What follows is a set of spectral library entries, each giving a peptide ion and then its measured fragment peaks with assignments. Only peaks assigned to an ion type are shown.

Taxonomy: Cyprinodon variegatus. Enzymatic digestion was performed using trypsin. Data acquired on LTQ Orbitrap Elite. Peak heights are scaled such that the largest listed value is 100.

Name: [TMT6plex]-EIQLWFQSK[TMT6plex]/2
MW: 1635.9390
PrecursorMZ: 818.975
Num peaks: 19
159.09 10 immonium W
230.17 100 tag ion
331.22 25 a1
359.21 60 b1
376.28 24 y1
444.30 14 a2
463.31 19 y2
472.30 28 b2
572.36 14 a3
574.34 4 y3-NH3
591.37 13 y3
600.36 65 b3
685.44 8 a4
713.44 33 b4
738.43 25 y4
871.53 6 a5
899.52 10 b5
924.51 19 y5
1037.60 6 y6
ID confidence: 99%

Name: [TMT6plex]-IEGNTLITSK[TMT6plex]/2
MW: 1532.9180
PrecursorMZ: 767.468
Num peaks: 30
230.17 100 tag ion
255.11 2 internal GNT-H2O
273.12 2 internal GNT
315.26 29 a1
343.25 20 b1
376.28 16 y1
402.16 4 internal EGNT
444.30 7 a2
463.31 14 y2
472.30 16 b2
529.32 7 b3
546.34 4 y3-H2O
564.35 23 y3
615.37 7 a4
643.36 20 b4
677.44 14 y4
716.41 13 a5
744.41 27 b5
790.52 6 y5
829.50 13 a6
839.48 3 b6-H2O
857.49 32 b6
891.58 5 y6
942.58 3 a7
970.58 17 b7
988.59 2 y7-NH3
1053.61 3 b8-H2O
1062.63 10 y8
1191.67 4 y9
1533.92 43 precursor
ID confidence: 99%

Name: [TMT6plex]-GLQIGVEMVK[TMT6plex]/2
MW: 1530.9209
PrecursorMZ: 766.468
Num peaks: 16
230.17 100 tag ion
259.20 9 a1
287.19 30 b1
372.28 33 a2
376.28 37 y1
400.28 49 b2
475.34 10 y2
500.34 32 a3
528.33 82 b3
641.42 18 b4
698.44 32 b5
769.51 14 a6
797.51 28 b6
834.49 10 y5
891.51 21 y6
926.55 21 b7
ID confidence: 99%